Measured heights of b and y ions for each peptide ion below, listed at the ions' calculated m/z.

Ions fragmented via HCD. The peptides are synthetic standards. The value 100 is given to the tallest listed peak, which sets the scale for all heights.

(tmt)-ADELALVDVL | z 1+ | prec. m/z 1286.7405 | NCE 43
231.170 1 y2
301.207 17 b1
416.234 81 b2
545.277 100 b3
658.361 58 b4
729.398 39 b5
842.482 6 b6
1056.578 2 b8

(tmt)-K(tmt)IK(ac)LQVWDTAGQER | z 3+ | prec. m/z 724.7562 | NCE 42
175.119 41 y1
294.218 21 b1++
304.162 5 y2
350.760 17 b2++
432.220 3 y3
435.812 100 b3++
489.242 10 y4
492.355 39 b4++
556.384 72 b5++
560.279 14 y5
587.428 21 b1
605.918 16 b6++
661.326 66 y6
698.958 2 b7++
700.512 8 b2
756.471 8 b8++
776.353 18 y7
870.618 11 b3
962.433 21 y8
983.702 4 b4
1061.501 9 y9
1111.760 5 b5
1189.560 4 y10
1302.644 5 y11
1472.749 2 y12
1585.833 2 y13

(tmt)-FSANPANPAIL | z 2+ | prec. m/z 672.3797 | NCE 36
132.102 1 y1
245.186 11 y2
377.239 5 b1
413.276 7 y4
464.271 6 b2
535.308 13 b3
649.351 100 b4
746.403 5 b5
817.441 25 b6
931.484 45 b7
1099.573 3 b9

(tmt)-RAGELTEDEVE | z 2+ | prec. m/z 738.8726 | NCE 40
148.060 14 y1
247.129 10 y2
378.732 3 b5++
386.271 4 b1
429.256 7 b6++
493.777 12 b7++
551.291 100 b8++
615.812 31 b9++
643.372 9 b4
665.346 2 b10++
756.457 3 b5
857.504 1 b6
986.547 3 b7
1101.574 16 b8
1230.616 4 b9

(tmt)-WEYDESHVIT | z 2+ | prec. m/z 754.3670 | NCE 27
469.277 2 y4
545.292 2 b2
556.309 1 y5
588.762 100 b7++
638.296 75 b8++
694.838 33 b9++
823.382 8 b4
952.425 11 b5
1039.457 44 b6
1176.516 7 b7

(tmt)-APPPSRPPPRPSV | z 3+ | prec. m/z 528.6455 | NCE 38
118.086 2 y1
205.118 4 y2
301.207 100 b1
302.171 17 y3
326.692 9 y6++
375.219 14 y7++
398.260 35 b2
418.253 83 b6++
453.269 2 y8++
458.272 2 y4
466.779 5 b7++
515.306 2 b8++
545.312 3 y10++
555.325 10 y5
563.832 3 b9++
593.838 9 y11++
641.883 2 b10++
642.365 49 y12++
652.378 18 y6
679.398 7 b5
749.430 71 y7

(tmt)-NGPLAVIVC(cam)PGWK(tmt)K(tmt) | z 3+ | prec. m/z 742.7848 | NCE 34
344.213 29 b1
367.270 5 y2++
376.276 65 y1
401.235 26 b2
460.310 8 y3++
488.821 3 y4++
537.347 100 y5++
611.371 20 b4
617.363 48 y6++
666.897 19 y7++
682.409 60 b5
723.439 24 y8++
733.534 16 y2
772.973 16 y9++
781.477 90 b6
808.492 12 y10++
894.561 41 b7
913.560 8 y12++
919.613 8 y3
926.039 8 b13++
942.071 9 y13++
976.634 15 y4
993.629 24 b8
1073.687 57 y5
1153.660 10 b9
1233.718 23 y6
1332.786 9 y7
1445.870 7 y8
1544.939 3 y9

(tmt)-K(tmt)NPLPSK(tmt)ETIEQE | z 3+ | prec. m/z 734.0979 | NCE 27
148.060 3 y1
276.119 4 y2
294.218 4 b1++
351.239 16 b2++
399.766 9 b3++
405.162 2 y3
456.308 100 b4++
504.834 1 b5++
548.350 1 b6++
587.428 2 b1
645.343 6 y9++
701.471 4 b2
726.979 3 b7++
750.411 1 y11++
791.500 3 b8++
842.024 2 b9++
898.566 4 b10++
911.608 3 b4
963.087 6 b11++
1289.679 17 y9

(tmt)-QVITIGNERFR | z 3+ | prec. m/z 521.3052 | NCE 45
120.081 4 F immonium
175.119 30 y1
239.648 10 y3++
304.169 4 y4++
322.187 18 y2
358.229 95 b1
389.701 4 y6++
446.243 4 y7++
457.297 100 b2
478.288 5 y3
496.767 5 y8++
553.309 5 y9++
570.381 35 b3
602.844 6 y10++
607.331 1 y4
620.864 2 b9++
671.429 18 b4
694.398 2 b10++
721.374 1 y5
778.395 9 y6
891.480 3 y7
992.527 6 y8
1105.611 2 y9

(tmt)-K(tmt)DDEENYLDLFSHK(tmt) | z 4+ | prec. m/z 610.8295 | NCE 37
257.171 32 y2++
294.218 1 b1++
300.687 22 y3++
351.731 9 b2++
374.221 10 y4++
376.276 46 y1
409.245 19 b3++
430.763 10 y5++
473.766 8 b4++
488.277 2 y6++
513.335 27 y2
538.287 16 b5++
595.309 58 b6++
600.367 36 y3
676.840 39 b7++
733.382 9 b8++
747.435 13 y4
790.896 100 b9++
817.482 1 b3
847.438 11 b10++
860.519 3 y5
920.972 1 b11++
975.546 4 y6
1189.610 1 b6